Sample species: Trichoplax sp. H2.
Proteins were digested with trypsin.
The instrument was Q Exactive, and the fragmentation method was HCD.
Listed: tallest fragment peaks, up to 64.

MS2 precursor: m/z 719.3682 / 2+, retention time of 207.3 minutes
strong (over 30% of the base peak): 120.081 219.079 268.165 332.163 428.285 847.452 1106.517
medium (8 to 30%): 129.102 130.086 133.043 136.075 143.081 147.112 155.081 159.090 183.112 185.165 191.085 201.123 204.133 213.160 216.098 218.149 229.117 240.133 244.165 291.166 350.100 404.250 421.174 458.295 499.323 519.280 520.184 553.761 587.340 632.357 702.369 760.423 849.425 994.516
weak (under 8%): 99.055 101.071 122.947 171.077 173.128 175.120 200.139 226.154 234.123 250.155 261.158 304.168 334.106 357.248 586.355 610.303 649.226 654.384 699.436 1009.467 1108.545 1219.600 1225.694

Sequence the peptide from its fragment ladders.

Neutral precursor mass: 1436.722 Da, from m/z 719.3682 at charge 2+.

y ions in order from the C-terminus, measured from water plus a proton (19.018):
y1 147.112: +128.094 = K
y2 204.133: +57.021 = G
y3 291.166: +87.033 = S
y4 404.250: +113.084 = L/I
y5 519.280: +115.030 = D
y6 632.357: +113.077 = L/I
y7 760.423: +128.066 = Q
y8 847.452: +87.029 = S
y9 994.516: +147.064 = F
y10 1108.545: +114.029 = N
Whole peptide (MH+) minus the last y ion: 329.18 = unidentified residues

From these steps alone: <gap 329.18>NFSQLDLSGK. Mass does not tell L from I, so L stands for either.

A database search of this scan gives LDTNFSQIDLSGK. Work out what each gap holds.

329.18 Da is LDT, whose residues add up to 329.159.
Whole peptide: calculated 1436.715 Da, measured 1436.722.

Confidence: secure, 99%
Peak identities:
m/z 147.112: y1
m/z 204.133: y2
m/z 291.166: y3
m/z 404.250: y4
m/z 519.280: y5
m/z 632.357: y6
m/z 760.423: y7
m/z 847.452: y8
m/z 994.516: y9
m/z 1108.545: y10
m/z 229.117: b2
m/z 129.102: y1-H2O
m/z 130.086: y1-NH3
m/z 201.123: a2
m/z 101.071: imm(Q)
m/z 120.081: imm(F)